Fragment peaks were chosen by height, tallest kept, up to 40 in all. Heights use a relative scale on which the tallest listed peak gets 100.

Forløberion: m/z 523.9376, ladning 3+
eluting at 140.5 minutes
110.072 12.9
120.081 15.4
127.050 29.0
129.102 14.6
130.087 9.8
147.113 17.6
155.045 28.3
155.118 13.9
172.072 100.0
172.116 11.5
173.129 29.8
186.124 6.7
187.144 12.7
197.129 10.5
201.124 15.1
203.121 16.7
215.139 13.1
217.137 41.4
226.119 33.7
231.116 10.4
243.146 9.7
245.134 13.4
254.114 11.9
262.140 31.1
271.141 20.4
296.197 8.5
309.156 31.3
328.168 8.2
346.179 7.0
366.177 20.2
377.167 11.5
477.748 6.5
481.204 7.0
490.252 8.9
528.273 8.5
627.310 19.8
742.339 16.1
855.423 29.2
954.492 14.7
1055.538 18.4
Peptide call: GNVMLTVLDHIDDK - 99%
Mods: none; Molecular formula: C67H112N18O23S; Calculated mass: 1568.7868 Da; Error: +2.6 ppm; Explained intensity: 80%; Backbone bonds with an ion: 11 of 13; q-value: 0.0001; Precursor neutral mass: 1568.791 Da
Annotation: y1+ 147.113, y2+ 262.140, y3+ 377.167, y4+ 490.252, y5+ 627.310, y6+ 742.339, y7+ 855.423, y8+ 954.492, y8++ 477.748, y9+ 1055.538, y9++ 528.273, b2+ 172.072, b3+ 271.141, y1-H2O+ 129.102, y1-NH3+ 130.087, b2-NH3+ 155.045, b3-NH3+ 254.114, a3+ 243.146, internal-TV-CO 173.129, internal-LT-CO 187.144, internal-LT-H2O 197.129, internal-TV 201.124, internal-VM-CO 203.121, internal-LT 215.139, internal-ML-CO 217.137, internal-VM 231.116, internal-ML 245.134, internal-MLT-H2O 328.168, internal-MLT 346.179, internal-LDH 366.177, internal-DHID 481.204, imm(H) 110.072

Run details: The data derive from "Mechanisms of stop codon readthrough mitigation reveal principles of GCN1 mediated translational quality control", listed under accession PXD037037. The study's record names Caenorhabditis elegans and Homo sapiens. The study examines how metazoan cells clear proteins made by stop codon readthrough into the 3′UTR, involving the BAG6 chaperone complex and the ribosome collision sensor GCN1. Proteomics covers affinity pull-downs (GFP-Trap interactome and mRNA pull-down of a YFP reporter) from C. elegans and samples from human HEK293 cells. Proteolytic enzyme: trypsin. The spectra come from Q Exactive HF, and fragmentation was by HCD.